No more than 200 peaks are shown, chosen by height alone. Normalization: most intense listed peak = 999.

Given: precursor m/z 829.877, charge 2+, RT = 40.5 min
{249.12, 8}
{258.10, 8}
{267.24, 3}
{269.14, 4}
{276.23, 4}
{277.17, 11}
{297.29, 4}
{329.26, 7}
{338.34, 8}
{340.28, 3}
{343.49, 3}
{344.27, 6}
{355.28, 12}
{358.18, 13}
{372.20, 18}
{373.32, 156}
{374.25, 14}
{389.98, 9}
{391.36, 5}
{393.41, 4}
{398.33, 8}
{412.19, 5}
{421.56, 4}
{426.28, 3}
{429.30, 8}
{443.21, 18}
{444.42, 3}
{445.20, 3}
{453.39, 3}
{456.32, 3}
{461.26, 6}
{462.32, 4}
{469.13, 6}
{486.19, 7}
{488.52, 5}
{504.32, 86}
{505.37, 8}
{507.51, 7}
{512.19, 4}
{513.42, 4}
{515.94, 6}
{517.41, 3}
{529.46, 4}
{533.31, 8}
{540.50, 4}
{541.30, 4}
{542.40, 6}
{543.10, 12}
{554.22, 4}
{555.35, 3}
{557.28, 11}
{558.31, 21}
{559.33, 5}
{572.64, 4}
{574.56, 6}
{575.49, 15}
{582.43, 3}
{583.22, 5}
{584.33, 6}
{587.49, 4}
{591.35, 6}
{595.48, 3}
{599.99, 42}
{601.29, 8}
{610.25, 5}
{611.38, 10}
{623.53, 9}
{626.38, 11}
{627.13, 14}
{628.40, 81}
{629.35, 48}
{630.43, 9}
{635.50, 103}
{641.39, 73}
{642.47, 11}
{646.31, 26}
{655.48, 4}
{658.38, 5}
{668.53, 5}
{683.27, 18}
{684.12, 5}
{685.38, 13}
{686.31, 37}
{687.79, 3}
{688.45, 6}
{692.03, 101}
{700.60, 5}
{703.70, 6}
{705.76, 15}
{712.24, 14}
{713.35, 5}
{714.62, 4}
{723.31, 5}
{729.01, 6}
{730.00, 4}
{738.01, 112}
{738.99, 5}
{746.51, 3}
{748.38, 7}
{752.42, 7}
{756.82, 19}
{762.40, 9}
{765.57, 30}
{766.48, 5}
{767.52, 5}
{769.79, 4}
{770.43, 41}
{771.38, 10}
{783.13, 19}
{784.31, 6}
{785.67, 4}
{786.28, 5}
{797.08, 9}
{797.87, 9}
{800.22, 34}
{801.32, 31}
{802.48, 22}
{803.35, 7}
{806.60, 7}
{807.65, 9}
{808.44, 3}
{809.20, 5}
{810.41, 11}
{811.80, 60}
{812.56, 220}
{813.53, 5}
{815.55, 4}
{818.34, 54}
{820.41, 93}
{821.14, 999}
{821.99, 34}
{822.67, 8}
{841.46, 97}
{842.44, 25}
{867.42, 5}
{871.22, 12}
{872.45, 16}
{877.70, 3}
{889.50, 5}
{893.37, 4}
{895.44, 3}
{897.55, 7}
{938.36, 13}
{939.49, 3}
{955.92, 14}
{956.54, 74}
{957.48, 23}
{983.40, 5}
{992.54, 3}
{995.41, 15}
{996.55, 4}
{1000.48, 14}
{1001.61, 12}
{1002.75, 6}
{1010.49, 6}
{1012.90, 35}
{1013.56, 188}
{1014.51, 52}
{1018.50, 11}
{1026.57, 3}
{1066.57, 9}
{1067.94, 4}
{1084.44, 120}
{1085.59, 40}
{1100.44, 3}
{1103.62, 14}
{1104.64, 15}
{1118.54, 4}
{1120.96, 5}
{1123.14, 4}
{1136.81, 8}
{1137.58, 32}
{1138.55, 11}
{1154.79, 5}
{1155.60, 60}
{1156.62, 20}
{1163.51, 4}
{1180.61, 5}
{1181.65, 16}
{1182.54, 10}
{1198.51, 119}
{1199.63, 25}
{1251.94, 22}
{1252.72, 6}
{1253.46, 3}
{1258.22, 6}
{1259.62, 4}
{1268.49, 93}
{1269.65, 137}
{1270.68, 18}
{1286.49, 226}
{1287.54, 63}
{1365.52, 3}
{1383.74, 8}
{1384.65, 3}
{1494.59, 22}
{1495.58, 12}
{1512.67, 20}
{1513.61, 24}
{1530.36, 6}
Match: EFIANAGN[Deamidated]AEHMPEK
Confidence: 99%
Calculated mass: 1657.7406 Da
Matched intensity: 65%
Backbone bonds with an ion: 12 of 14
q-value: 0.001
Neutral mass: 1657.739 Da
Stretches of unproven order: P13-K15
Peak labels: y3 = 373.32, y3 13C = 374.25, y4 = 504.32, y4 13C = 505.37, b5-NH3 = 558.31, b5-NH3 13C = 559.33, y11++ = 599.99, b6-H2O = 628.40, y12++ = 635.50, y5 = 641.39, y5 13C = 642.47, b6 = 646.31, b7-NH3 = 686.31, y13++ = 692.03, y14++ = 765.57, y6 = 770.43, y6 13C = 771.38, b8 = 818.34, precursor-H2O++ = 821.14, y7 = 841.46, y7 13C = 842.44, y8 = 956.54, y8 13C = 957.48, y9 = 1013.56, y9 13C = 1014.51, y10 = 1084.44, y10 13C = 1085.59, b11-H2O = 1137.58, b11 = 1155.60, b11 13C = 1156.62, y11 = 1198.51, y11 13C = 1199.63, b12-H2O = 1268.49, y12 = 1269.65, y12 13C = 1270.68, b12 = 1286.49, b12 13C = 1287.54, b14-H2O = 1494.59, b14-H2O 13C = 1495.58

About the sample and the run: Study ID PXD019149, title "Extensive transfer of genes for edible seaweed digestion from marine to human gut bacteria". Sample organism: Bacteroides thetaiotaomicron. The sample: strain: 3731. Proteins were cut into peptides with trypsin. Instrument and fragmentation method: LTQ Orbitrap Classic, CID. Fragment tolerance: 0.5 m/z.